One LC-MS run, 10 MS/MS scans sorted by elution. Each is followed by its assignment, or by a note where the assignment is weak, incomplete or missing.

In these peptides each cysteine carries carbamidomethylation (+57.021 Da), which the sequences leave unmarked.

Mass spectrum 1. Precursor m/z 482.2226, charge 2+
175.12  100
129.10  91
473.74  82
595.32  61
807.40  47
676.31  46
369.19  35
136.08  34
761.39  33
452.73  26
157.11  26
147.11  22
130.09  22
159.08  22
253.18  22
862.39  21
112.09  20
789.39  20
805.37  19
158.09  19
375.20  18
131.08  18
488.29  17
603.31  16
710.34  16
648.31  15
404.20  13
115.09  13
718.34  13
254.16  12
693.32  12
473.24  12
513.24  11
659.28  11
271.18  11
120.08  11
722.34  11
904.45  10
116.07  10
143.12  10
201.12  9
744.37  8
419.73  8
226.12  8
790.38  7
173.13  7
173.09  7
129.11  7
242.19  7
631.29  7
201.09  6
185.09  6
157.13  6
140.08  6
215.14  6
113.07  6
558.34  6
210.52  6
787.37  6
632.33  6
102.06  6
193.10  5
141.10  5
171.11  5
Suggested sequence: TGSDDIAER (50%); TGSDEVAER (50%)
More than one peptide fits the precursor and some of the fragments.
Annotated peaks under the best match:
175.12: y(1)
375.20: y(3)
488.29: y(4)
603.31: y(5)
718.34: y(6)
805.37: y(7)
862.39: y(8)
159.08: b(2)
157.11: y(1)-H2O
158.09: y(1)-NH3
131.08: a(2)
102.06: imm E
112.09: imm R-NH3
129.11: imm R

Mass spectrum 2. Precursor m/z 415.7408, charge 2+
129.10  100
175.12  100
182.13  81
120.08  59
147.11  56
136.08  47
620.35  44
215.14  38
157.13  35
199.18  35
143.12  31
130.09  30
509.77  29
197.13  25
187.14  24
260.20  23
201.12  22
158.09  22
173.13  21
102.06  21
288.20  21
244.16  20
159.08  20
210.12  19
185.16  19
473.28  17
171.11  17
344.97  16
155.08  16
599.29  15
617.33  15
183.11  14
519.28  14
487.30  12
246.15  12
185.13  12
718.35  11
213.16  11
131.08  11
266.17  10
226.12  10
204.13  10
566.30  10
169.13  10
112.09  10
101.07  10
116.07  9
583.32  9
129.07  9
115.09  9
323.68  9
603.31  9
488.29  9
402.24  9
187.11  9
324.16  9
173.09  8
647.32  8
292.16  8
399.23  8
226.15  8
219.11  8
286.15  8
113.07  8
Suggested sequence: TLEQLAR (35%); TLELQAR (20%)
More than one peptide fits the precursor and some of the fragments.
Annotated peaks under the best match:
175.12: y(1)
246.15: y(2)
487.30: y(4)
215.14: b(2)
158.09: y(1)-NH3
197.13: b(2)-H2O
187.14: a(2)
101.07: imm Q
102.06: imm E
112.09: imm R-NH3

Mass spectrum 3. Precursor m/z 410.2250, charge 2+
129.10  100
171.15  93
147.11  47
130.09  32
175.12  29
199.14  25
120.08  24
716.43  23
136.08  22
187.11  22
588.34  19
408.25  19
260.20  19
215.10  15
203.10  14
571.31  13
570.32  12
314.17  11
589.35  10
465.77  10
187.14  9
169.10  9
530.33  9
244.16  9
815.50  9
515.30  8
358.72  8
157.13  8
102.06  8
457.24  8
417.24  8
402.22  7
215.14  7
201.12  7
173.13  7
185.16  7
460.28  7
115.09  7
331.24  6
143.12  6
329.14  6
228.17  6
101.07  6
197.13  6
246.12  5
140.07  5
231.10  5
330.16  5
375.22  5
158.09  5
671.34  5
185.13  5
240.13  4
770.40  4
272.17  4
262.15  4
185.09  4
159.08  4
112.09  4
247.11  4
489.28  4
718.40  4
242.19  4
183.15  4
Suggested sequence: TETIN(deam)LK (99%)
Mods: deamidation on N5; Calculated mass: 818.4385 Da; Precursor error: -3.8 ppm; Bonds covered: 5 of 6
Annotated peaks:
147.11: y(1)
260.20: y(2)
375.22: y(3)
589.35: y(5)
718.40: y(6)
231.10: b(2)
129.10: y(1)-H2O
130.09: y(1)-NH3
242.19: y(2)-H2O
203.10: a(2)
102.06: imm E

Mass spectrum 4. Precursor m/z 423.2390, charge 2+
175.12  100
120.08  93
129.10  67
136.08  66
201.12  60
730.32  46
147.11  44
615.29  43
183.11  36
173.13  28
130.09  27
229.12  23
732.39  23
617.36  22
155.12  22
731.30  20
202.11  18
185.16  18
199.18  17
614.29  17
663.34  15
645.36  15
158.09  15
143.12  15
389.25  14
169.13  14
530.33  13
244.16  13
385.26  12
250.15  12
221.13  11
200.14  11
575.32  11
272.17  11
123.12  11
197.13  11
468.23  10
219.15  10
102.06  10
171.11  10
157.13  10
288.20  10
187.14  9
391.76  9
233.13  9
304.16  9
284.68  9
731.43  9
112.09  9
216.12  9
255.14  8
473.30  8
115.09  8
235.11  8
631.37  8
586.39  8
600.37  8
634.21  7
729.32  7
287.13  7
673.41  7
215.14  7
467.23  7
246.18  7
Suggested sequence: TVN(deam)LLER (65%); TVEVLER (35%)
More than one peptide fits the precursor and some of the fragments.
Annotated peaks under the best match:
175.12: y(1)
304.16: y(2)
530.33: y(4)
645.36: y(5)
201.12: b(2)
158.09: y(1)-NH3
287.13: y(2)-NH3
183.11: b(2)-H2O
173.13: a(2)
102.06: imm E
112.09: imm R-NH3

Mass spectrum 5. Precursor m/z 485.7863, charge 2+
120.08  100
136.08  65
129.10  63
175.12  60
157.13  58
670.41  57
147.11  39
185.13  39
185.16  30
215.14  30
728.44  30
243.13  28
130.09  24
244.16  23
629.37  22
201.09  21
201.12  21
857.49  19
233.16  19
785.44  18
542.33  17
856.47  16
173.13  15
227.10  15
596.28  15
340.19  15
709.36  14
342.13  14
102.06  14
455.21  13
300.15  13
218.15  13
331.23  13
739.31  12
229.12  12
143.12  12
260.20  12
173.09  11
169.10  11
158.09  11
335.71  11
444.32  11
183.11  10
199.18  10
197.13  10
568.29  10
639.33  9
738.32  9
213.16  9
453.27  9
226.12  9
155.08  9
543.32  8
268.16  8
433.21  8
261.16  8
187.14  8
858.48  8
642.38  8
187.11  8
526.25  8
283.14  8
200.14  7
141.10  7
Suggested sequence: LADPELLAK via the M+1 peak (99%)
Mods: none; Calculated mass: 968.5542 Da; Bonds covered: 7 of 8
Annotated peaks:
147.11: y(1)
218.15: y(2)
331.23: y(3)
444.32: y(4)
670.41: y(6)
335.71: y(6)^2
785.44: y(7)
856.47: y(8)
185.13: b(2)
300.15: b(3)
526.25: b(5)
639.33: b(6)
129.10: y(1)-H2O
130.09: y(1)-NH3
200.14: y(2)-H2O
201.12: y(2)-NH3
157.13: a(2)
340.19: internal PEL
342.13: internal DPE
453.27: internal PELL
455.21: internal DPEL
102.06: imm E

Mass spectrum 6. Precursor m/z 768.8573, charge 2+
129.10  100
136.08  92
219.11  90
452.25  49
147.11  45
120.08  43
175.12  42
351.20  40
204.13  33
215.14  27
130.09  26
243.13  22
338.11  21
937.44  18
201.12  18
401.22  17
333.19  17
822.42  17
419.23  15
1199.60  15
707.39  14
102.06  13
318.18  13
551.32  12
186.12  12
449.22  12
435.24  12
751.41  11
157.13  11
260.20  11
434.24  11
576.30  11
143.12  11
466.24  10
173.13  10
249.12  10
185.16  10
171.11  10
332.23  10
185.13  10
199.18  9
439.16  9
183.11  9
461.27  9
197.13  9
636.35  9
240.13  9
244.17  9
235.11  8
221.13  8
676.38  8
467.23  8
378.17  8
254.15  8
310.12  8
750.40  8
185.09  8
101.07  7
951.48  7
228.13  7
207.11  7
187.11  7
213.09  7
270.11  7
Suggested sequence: IEQ(deam)N(deam)LDDAAVYAGR (50%); IEQN(deam)LDDAAVYAGR via the M+1 peak (10%)
Deamidation and a 13C precursor both add about 1 Da.
Annotated peaks under the best match:
175.12: y(1)
466.24: y(4)
636.35: y(6)
707.39: y(7)
937.44: y(9)
243.13: b(2)
449.22: y(4)-NH3
215.14: a(2)
102.06: imm E
136.08: imm Y

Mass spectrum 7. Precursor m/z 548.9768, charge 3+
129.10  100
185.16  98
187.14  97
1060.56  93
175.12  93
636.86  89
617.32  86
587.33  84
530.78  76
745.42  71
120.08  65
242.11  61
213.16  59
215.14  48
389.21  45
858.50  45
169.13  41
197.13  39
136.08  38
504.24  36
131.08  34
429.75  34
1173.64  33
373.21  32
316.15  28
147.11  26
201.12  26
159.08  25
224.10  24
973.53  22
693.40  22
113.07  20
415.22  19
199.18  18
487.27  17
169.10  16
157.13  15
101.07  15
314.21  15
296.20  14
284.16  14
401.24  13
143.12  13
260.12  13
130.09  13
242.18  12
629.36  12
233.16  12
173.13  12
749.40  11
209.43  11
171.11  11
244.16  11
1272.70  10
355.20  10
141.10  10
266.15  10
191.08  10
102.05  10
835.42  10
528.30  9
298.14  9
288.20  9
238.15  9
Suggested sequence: LTYTPGQWIVLAGPK via the M+1 peak (70%)
Annotated peaks:
147.11: y(1)
244.16: y(2)
215.14: b(2)
1272.70: b(11)
129.10: y(1)-H2O
130.09: y(1)-NH3
284.16: y(3)-NH3
355.20: y(4)-NH3
197.13: b(2)-H2O
187.14: a(2)
101.07: imm Q
136.08: imm Y

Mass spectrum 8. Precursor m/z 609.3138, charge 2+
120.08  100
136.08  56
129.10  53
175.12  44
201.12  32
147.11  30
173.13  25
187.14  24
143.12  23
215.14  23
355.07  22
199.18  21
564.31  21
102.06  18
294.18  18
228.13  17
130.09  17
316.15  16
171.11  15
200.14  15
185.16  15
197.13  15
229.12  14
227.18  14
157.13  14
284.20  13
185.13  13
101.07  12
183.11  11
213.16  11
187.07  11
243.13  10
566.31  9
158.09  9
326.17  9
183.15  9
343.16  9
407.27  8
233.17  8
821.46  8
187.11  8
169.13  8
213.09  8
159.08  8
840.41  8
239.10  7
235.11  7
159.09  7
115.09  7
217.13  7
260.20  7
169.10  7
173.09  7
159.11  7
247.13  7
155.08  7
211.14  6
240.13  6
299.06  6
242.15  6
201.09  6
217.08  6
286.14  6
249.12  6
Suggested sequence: TVGAGQ(deam)ITELID (35%)
Annotated peaks:
247.13: y(2)
201.12: b(2)
229.12: y(2)-H2O
183.11: b(2)-H2O
240.13: b(3)-H2O
840.41: b(9)-H2O
173.13: a(2)
102.06: imm E

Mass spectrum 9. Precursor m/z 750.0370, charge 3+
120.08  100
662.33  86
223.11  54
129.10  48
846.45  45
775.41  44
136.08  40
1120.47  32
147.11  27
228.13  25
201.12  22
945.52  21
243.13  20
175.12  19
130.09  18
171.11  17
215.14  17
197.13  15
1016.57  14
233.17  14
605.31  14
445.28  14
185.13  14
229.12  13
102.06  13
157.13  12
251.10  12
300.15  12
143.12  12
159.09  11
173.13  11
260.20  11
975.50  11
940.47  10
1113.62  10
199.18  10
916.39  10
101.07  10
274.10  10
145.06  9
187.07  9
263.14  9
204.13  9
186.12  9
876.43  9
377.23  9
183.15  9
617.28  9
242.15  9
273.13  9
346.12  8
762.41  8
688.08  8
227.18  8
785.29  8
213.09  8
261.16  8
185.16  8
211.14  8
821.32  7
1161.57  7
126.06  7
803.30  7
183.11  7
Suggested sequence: SGETEDVTIADLAVALGCGQIK via the M+1 peak (90%)
Mods: only the fixed ones; Calculated mass: 2246.1100 Da; Bonds covered: 11 of 21
Annotated peaks:
147.11: y(1)
260.20: y(2)
445.28: y(4)
605.31: y(5)
662.33: y(6)
775.41: y(7)
846.45: y(8)
945.52: y(9)
1016.57: y(10)
145.06: b(2)
274.10: b(3)
129.10: y(1)-H2O
130.09: y(1)-NH3
242.15: internal AVA
300.15: internal IAD
346.12: internal CGQ
101.07: imm Q
102.06: imm E

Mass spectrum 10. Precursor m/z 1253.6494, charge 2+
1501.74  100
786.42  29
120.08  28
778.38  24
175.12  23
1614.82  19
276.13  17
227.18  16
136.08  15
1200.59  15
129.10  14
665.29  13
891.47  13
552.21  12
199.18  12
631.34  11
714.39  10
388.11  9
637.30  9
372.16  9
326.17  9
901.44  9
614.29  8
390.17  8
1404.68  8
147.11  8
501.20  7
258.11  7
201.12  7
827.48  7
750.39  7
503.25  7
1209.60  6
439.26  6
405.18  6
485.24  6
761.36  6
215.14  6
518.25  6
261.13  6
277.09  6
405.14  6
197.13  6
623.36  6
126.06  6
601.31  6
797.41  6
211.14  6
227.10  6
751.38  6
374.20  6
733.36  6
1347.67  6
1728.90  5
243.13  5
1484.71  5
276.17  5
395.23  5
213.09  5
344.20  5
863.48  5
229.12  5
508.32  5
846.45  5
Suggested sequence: LIFQEM(ox)ILPGFGLEDYSFLTR via the M+1 peak (99%)
Mods: oxidation on M6; Calculated mass: 2504.2661 Da; Bonds covered: 13 of 20
Annotated peaks:
175.12: y(1)
276.17: y(2)
623.36: y(5)
786.42: y(6)
901.44: y(7)
1200.59: y(10)
1347.67: y(11)
1404.68: y(12)
1501.74: y(13)
1614.82: y(14)
227.18: b(2)
631.34: b(5)
778.38: b(6)
891.47: b(7)
1484.71: y(13)-NH3
714.39: b(6)-CH4SO
761.36: b(6)-NH3
199.18: a(2)
750.39: a(6)
197.13: internal LT-H2O
211.14: internal LP
215.14: internal LT
243.13: internal LE
258.11: internal QE
261.13: internal M(ox)I
276.13: internal FQ
277.09: internal EM(ox)
390.17: internal EM(ox)I
405.18: internal FQE
552.21: internal FQEM(ox)
120.08: imm F
136.08: imm Y

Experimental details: Enzymatic digestion was performed using trypsin. MS/MS acquired on Q Exactive HF.